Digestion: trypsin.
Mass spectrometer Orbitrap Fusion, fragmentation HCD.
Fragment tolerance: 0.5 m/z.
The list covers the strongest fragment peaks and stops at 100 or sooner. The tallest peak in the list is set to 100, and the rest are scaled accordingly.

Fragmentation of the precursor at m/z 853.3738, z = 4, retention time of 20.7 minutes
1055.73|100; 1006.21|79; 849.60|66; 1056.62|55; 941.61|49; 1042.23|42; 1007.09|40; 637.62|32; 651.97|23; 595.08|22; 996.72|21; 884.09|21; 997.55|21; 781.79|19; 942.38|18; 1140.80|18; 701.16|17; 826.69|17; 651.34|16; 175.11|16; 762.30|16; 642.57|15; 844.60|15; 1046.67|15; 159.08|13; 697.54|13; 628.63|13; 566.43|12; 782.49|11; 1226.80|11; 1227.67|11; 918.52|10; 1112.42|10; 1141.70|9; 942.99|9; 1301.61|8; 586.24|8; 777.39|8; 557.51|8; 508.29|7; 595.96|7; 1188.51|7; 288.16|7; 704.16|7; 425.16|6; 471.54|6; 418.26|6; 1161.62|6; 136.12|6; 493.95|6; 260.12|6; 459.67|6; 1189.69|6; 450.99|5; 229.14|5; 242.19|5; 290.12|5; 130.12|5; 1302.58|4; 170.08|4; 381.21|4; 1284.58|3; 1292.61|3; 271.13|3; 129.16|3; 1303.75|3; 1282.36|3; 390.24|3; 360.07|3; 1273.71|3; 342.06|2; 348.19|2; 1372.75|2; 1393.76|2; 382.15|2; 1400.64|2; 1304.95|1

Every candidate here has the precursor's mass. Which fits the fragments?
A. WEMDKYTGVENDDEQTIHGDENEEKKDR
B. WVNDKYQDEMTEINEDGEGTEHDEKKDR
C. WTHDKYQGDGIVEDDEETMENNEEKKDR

Candidate C: WTHDKYQGDGIVEDDEETMENNEEKKDR. Tally of matched b and y ions: 7 for A, 11 for B and 31 for C.

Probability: 99%
Fragment ions:
- y17++, 1055.73
- y16++, 1006.21
- y15++, 941.61
- y26+++, 1042.23
- b10++, 595.08
- y14++, 884.09
- y19++, 1140.80
- b12++ or b18-H2O+++, 701.16
- y13++, 826.69
- b11++ or b5-NH3, 651.34
- y1, 175.11
- y12++, 762.30
- y17-H2O++, 1046.67
- imm W, 159.08
- y11++, 697.54
- b9++, 566.43
- y21++, 1226.80
- y7, 918.52
- y18++, 1112.42
- b11, 1301.61
- b10, 1188.51
- b2, 288.16
- y17+++, 704.16
- b3, 425.16
- y3, 418.26
- y9, 1161.62
- imm Y, 136.12
- a2, 260.12
- b10 13C, 1189.69
- y2, 290.12
- b11 13C, 1302.58
- b11-NH3, 1284.58
- y10, 1292.61
- y11, 1393.76
- b12, 1400.64